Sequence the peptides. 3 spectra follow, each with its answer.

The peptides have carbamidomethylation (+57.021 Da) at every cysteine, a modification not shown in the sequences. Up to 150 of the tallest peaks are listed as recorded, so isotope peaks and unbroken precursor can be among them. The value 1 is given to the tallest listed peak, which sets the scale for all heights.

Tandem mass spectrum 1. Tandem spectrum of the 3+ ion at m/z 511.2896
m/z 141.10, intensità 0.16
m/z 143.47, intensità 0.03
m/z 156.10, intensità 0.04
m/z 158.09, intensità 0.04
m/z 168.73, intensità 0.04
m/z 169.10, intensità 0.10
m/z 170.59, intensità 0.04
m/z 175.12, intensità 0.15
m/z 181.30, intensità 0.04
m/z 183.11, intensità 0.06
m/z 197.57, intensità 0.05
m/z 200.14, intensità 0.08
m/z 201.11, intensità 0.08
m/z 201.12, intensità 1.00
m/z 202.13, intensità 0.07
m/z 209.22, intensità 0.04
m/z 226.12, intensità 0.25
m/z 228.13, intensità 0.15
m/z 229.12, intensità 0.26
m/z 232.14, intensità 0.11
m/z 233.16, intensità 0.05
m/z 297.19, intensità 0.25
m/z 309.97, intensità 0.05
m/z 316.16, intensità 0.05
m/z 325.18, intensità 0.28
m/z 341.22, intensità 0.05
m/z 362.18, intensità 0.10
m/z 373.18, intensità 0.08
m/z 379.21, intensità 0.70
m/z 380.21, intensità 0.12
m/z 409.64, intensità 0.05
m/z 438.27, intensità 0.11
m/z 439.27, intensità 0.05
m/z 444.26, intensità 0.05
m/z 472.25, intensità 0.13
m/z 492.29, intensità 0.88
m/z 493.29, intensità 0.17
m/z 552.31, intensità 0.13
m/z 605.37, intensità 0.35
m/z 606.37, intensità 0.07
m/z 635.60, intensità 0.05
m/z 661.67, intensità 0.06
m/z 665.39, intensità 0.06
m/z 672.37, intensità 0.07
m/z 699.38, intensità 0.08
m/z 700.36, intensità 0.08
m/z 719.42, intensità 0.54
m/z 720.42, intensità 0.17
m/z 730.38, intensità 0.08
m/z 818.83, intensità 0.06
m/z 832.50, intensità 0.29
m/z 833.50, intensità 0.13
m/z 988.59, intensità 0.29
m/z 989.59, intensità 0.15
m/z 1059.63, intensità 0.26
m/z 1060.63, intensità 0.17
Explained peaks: {"175.12": "y1 +R", "232.14": "y2 +G", "379.21": "y3 +F", "492.29": "y4 +L", "605.37": "y5 +I", "719.42": "y6 +N", "832.50": "y7 +I", "988.59": "y9 +GV", "1059.63": "y10 +A", "229.12": "b2 +DI", "700.36": "b7", "158.09": "y1-NH3", "362.18": "y3-NH3", "201.12": "a2", "672.37": "a7", "141.10": "int(PA-CO)", "169.10": "int(PA)", "200.14": "int(IN-CO)", "226.12": "int(PAG)", "228.13": "int(IN)", "316.16": "int(FPA)", "325.18": "int(PAGV)", "341.22": "int(INI)", "373.18": "int(FPAG)", "438.27": "int(PAGVI)", "552.31": "int(PAGVIN)", "202.13": "a2 13C", "380.21": "y3 13C", "439.27": "int(PAGVI) 13C", "493.29": "y4 13C", "606.37": "y5 13C", "720.42": "y6 13C", "833.50": "y7 13C", "989.59": "y9 13C", "1060.63": "y10 13C"}
Best candidate: DIFPAGVINILFGR (very high, 99%)
Modifications: none

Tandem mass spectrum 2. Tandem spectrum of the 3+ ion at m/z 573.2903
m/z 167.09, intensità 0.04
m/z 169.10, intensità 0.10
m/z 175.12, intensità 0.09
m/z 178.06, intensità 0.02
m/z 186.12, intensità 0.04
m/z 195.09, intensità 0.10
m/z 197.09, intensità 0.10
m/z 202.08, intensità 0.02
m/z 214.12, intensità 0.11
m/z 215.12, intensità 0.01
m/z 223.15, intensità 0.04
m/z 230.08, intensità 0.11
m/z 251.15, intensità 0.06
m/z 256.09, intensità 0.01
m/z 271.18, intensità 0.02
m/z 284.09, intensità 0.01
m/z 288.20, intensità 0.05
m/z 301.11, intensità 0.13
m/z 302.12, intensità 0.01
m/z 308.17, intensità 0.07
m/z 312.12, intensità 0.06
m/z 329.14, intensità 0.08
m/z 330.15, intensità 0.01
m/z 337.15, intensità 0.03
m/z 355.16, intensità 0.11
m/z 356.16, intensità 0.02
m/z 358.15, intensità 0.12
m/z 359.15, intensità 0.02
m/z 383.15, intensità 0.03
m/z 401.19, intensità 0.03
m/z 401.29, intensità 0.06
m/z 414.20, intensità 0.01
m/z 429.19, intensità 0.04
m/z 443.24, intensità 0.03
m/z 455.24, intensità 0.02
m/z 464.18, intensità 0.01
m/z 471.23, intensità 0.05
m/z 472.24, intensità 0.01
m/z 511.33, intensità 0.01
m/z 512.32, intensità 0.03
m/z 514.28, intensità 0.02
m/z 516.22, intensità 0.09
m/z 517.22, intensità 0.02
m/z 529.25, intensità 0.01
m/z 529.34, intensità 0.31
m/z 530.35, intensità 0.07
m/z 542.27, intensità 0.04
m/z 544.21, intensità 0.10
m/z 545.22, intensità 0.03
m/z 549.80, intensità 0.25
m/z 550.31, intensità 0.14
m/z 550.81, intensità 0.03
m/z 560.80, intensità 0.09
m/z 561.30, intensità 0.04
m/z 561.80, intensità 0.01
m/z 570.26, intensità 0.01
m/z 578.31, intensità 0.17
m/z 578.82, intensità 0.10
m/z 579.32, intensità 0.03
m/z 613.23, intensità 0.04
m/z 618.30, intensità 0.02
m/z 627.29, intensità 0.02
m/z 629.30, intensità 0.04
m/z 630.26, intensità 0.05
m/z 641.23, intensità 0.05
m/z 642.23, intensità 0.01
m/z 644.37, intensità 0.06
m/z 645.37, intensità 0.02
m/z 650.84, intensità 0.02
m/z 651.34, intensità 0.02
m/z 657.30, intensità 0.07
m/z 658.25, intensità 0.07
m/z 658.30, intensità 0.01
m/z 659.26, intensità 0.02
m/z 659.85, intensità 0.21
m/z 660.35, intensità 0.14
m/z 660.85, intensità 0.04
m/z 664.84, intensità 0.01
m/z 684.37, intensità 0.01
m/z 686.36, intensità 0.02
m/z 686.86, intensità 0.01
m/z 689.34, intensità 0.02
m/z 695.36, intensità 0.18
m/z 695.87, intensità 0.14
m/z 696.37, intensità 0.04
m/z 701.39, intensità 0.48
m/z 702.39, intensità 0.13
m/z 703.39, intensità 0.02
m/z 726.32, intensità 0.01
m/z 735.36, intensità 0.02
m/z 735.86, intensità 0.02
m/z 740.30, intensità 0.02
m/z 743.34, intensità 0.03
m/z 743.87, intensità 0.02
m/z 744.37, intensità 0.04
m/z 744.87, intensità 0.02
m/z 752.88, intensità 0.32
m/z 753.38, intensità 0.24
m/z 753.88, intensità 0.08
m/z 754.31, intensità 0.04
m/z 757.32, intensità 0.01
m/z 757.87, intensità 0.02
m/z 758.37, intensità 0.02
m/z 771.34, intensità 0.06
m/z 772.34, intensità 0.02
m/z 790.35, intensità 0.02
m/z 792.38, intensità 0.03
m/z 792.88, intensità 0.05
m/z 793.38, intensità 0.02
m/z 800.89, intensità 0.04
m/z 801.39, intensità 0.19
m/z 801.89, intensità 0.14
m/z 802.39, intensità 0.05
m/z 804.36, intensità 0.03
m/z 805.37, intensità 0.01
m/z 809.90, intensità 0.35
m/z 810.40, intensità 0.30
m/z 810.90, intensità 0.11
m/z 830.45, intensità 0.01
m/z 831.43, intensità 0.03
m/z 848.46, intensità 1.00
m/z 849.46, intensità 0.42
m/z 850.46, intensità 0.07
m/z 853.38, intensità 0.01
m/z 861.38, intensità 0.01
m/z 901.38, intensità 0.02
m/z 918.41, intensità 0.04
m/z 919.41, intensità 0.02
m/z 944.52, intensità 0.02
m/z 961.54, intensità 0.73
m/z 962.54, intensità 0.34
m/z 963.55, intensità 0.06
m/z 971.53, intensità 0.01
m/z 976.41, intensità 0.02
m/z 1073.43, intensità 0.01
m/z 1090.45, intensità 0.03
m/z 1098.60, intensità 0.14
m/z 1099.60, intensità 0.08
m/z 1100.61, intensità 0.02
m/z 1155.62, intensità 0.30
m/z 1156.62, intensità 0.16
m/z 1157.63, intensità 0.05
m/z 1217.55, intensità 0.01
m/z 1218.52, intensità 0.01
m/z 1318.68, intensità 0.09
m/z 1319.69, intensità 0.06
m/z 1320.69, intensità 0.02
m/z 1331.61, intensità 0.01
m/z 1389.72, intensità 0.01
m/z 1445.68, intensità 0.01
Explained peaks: {"175.12": "y1 +R", "288.20": "y2 +L", "401.29": "y3 +L", "529.34": "y4 +Q", "644.37": "y5 +D", "701.39": "y6 +G", "848.46": "y7 +F", "961.54": "y8 +L", "1098.60": "y9 +H", "549.80": "y9(2+)", "1155.62": "y10 +G", "578.31": "y10(2+)", "1318.68": "y11 +Y", "659.85": "y11(2+)", "1389.72": "y12 +A", "695.36": "y12(2+)", "752.88": "y13(2+) +D", "809.90": "y14(2+) +N", "214.12": "b2 +VN", "329.14": "b3 +D", "757.32": "b7", "271.18": "y2-NH3", "511.33": "y4-H2O", "512.32": "y4-NH3", "684.37": "y6-NH3", "830.45": "y7-H2O", "831.43": "y7-NH3", "944.52": "y8-NH3", "650.84": "y11-H2O(2+)", "686.36": "y12-H2O(2+)", "743.87": "y13-H2O(2+)", "744.37": "y13-NH3(2+)", "800.89": "y14-H2O(2+)", "801.39": "y14-NH3(2+)", "197.09": "b2-NH3", "312.12": "b3-NH3", "383.15": "b4-NH3", "740.30": "b7-NH3", "853.38": "b8-NH3", "186.12": "a2", "167.09": "int(GH-CO)", "195.09": "int(GH)", "202.08": "int(ND-CO)", "223.15": "int(HL-CO)", "230.08": "int(ND)", "251.15": "int(HL)", "301.11": "int(NDA)", "308.17": "int(GHL)", "358.15": "int(YGH)", "414.20": "int(GDQL)", "429.19": "int(AYGH)", "455.24": "int(GHLF)", "464.18": "int(NDAY)", "471.23": "int(YGHL)", "215.12": "b2 13C", "302.12": "int(NDA) 13C", "359.15": "int(YGH) 13C", "472.24": "int(YGHL) 13C", "530.35": "y4 13C", "550.31": "y9(2+) 13C", "550.81": "y9(2+) 13C2", "578.82": "y10(2+) 13C", "579.32": "y10(2+) 13C2", "645.37": "y5 13C", "651.34": "y11-H2O(2+) 13C", "660.35": "y11(2+) 13C", "660.85": "y11(2+) 13C2", "686.86": "y12-H2O(2+) 13C", "695.87": "y12(2+) 13C", "696.37": "y12(2+) 13C2", "702.39": "y6 13C", "703.39": "y6 13C2", "744.87": "y13-NH3(2+) 13C", "753.38": "y13(2+) 13C", "753.88": "y13(2+) 13C2", "801.89": "y14-NH3(2+) 13C", "802.39": "y14-NH3(2+) 13C2", "810.40": "y14(2+) 13C", "810.90": "y14(2+) 13C2", "849.46": "y7 13C", "850.46": "y7 13C2", "962.54": "y8 13C", "963.55": "y8 13C2", "1099.60": "y9 13C", "1100.61": "y9 13C2", "1156.62": "y10 13C", "1157.63": "y10 13C2", "1319.69": "y11 13C", "1320.69": "y11 13C2"}
Best candidate: VNDAYGHLFGDQLLR (very high, 99%)
Modifications: none

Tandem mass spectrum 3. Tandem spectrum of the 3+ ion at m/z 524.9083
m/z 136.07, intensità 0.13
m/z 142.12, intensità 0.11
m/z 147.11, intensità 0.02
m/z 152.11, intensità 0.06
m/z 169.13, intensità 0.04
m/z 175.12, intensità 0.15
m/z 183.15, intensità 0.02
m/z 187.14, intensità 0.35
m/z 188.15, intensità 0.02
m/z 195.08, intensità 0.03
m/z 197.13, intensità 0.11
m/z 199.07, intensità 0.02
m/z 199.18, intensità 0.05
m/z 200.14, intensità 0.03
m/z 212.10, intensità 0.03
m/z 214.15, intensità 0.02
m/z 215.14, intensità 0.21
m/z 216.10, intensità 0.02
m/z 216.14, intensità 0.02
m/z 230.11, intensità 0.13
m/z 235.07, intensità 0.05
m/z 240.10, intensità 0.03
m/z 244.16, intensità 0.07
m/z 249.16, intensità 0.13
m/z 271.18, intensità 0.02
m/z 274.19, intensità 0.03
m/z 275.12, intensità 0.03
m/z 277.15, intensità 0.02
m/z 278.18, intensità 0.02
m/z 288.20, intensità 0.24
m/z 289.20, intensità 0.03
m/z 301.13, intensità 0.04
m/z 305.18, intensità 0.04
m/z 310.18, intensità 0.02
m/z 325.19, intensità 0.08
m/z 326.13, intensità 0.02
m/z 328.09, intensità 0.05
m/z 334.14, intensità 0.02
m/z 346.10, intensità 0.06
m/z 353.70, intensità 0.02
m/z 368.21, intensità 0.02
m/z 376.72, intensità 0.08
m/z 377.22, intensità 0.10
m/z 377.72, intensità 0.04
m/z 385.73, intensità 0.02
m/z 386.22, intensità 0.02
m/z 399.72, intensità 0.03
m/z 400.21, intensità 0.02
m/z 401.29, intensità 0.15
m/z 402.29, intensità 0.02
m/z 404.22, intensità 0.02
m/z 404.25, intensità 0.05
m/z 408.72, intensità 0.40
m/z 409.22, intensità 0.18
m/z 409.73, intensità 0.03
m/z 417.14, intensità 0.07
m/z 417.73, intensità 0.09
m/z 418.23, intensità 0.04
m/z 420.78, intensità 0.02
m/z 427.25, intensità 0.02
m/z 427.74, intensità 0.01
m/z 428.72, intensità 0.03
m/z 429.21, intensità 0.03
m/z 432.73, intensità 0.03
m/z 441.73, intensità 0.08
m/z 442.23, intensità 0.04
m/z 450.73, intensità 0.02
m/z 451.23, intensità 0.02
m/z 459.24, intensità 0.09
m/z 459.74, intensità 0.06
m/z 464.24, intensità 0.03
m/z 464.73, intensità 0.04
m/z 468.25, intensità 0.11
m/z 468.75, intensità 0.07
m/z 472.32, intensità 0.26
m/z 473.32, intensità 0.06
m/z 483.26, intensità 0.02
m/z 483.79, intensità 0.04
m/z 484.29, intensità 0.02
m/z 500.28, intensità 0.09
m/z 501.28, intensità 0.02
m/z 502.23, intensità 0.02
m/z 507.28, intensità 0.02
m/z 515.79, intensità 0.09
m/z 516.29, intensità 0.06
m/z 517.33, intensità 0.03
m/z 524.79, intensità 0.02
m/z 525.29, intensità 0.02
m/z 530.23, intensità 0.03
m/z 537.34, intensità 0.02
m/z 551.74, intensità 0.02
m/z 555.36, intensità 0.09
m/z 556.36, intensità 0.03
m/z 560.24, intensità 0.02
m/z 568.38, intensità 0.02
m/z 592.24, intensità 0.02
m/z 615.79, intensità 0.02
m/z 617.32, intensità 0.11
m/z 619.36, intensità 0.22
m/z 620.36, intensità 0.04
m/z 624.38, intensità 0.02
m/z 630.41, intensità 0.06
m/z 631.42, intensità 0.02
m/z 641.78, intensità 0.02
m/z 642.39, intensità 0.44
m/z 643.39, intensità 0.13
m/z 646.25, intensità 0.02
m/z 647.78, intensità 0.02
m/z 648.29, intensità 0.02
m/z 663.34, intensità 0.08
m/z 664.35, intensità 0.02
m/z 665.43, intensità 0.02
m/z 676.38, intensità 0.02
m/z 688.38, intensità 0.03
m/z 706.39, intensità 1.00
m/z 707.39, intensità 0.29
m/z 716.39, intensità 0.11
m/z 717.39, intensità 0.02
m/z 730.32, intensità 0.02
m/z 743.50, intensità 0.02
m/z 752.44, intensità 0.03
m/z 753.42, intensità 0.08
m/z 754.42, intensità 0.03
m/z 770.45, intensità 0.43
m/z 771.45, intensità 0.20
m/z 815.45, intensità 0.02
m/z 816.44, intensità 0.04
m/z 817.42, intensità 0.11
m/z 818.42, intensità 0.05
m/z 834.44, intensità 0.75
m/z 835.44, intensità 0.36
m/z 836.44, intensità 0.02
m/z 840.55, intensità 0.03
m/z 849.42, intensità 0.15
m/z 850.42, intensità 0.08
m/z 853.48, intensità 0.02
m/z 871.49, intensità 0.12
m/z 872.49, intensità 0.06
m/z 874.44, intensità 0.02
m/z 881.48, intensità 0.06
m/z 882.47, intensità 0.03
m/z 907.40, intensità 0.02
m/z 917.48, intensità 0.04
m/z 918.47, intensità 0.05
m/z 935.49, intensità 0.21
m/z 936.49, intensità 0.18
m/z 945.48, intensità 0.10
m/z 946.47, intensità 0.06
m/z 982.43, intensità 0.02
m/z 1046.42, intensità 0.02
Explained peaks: {"147.11": "y1 +K", "1046.42": "y8", "592.24": "y9(2+) +H", "730.32": "y11(2+) +IY", "982.43": "y8-CH4SO", "560.24": "y9-CH4SO(2+)", "199.18": "a2", "136.07": "immonium Y"}
Best candidate: IIYHTM[Oxidation]FDNM[Oxidation]QK (high, 90%)
Modifications: oxidation on M6 and oxidation on M10

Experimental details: enzyme=trypsin. Tandem mass spectra were obtained on Orbitrap Fusion Lumos by means of HCD fragmentation.